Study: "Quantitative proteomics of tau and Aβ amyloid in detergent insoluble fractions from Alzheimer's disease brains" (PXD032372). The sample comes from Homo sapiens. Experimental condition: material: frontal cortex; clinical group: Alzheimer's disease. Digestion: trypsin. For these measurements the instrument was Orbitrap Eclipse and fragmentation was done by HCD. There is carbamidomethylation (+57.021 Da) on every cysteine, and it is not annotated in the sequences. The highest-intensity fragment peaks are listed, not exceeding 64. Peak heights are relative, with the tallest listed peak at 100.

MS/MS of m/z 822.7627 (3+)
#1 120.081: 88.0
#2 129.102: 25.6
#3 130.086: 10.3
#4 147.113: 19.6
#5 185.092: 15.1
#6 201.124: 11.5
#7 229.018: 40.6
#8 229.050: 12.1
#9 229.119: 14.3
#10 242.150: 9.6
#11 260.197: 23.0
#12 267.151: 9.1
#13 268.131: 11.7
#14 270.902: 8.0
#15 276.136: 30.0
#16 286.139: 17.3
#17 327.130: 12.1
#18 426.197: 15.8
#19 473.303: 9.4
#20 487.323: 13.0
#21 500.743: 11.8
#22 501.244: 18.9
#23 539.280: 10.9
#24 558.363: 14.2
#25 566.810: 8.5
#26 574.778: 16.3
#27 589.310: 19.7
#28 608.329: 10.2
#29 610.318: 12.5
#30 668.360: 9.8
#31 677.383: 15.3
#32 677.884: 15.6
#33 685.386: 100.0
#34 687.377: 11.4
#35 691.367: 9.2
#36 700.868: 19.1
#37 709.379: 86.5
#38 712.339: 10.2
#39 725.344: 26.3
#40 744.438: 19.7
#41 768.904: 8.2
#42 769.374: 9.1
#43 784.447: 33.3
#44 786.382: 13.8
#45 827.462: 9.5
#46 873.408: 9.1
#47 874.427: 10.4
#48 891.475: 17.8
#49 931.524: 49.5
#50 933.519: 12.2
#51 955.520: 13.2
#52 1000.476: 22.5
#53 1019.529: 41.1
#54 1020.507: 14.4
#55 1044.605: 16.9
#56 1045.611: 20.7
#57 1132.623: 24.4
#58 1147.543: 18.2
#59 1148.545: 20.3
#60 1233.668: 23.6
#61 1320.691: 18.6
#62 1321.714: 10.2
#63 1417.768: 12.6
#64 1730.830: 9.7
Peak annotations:
120.081,imm(F)
129.102,y1-18
130.086,y1-17
147.113,y1
260.197,y2
276.136,b2
286.139,int(AVD)
327.130,int(PDN)
426.197,int(VPDN)
473.303,y4
500.743,b10(2+)
539.280,int(PDNVL)
668.360,y6-17
685.386,y6
784.447,y7
786.382,b8
931.524,y8
955.520,y17(2+)
1000.476,b10
1044.605,y9
1045.611,y9+i
1147.543,b11
1148.545,b11+i
Ranked matches:
1) KM[Oxidation]PPSASAVDFFQLFVPDNVLK - secure, 99%
Molecular formula: C115H176N26O32S
Calculated monoisotopic mass: 2465.2665 Da
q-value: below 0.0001
From protein: PiggyBac transposable element-derived protein 5 (PGBD5, Q8N414)
Protein positions: 115-136
Taxon: Homo sapiens
Order not shown by the fragments: K1-M2, P3-S5, A6-A8, V9-D10, F12-Q13, P17-D18, N19-V20